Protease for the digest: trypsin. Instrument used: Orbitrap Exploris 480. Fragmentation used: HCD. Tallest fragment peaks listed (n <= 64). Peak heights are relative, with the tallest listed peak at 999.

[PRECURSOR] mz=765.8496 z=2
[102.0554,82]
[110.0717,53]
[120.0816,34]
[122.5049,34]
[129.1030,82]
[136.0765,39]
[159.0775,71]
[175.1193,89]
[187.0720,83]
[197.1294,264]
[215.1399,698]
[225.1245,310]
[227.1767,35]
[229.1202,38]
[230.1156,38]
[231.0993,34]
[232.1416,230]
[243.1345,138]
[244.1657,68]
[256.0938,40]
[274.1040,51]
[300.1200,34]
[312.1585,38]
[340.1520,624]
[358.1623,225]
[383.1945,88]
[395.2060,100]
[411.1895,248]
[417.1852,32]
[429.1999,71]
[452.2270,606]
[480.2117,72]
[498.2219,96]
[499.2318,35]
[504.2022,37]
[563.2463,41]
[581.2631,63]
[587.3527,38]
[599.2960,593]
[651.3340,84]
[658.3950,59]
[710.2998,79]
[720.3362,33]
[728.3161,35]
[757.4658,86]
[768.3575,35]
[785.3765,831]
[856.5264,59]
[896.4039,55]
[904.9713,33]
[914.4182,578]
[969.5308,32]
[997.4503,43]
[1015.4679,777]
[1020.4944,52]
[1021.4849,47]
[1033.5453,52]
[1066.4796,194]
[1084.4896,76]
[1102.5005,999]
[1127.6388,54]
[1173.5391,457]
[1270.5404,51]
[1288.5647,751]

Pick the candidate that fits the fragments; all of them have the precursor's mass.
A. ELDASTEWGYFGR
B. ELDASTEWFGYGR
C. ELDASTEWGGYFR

B, that is, ELDASTEWFGYGR.

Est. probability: 0.99
Assignments:
  102.06 a1
  120.08 imm. F
  136.08 imm. Y
  159.08 internal AS
  175.12 y1
  187.07 internal DA
  215.14 a2
  225.12 b2-18
  229.12 internal LD
  231.10 internal TE
  232.14 y2
  243.13 b2
  256.09 internal DAS-18
  274.10 internal DAS
  340.15 b3-18
  358.16 b3
  395.21 y3
  411.19 b4-18
  429.20 b4
  452.23 y4
  498.22 b5-18
  499.23 y8-18^2+
  599.30 y5
  728.32 b7-18
  785.38 y6
  896.40 y7-18
  914.42 y7
  997.45 y8-18
  1015.47 y8
  1084.49 y9-18
  1102.50 y9
  1173.54 y10
  1288.56 y11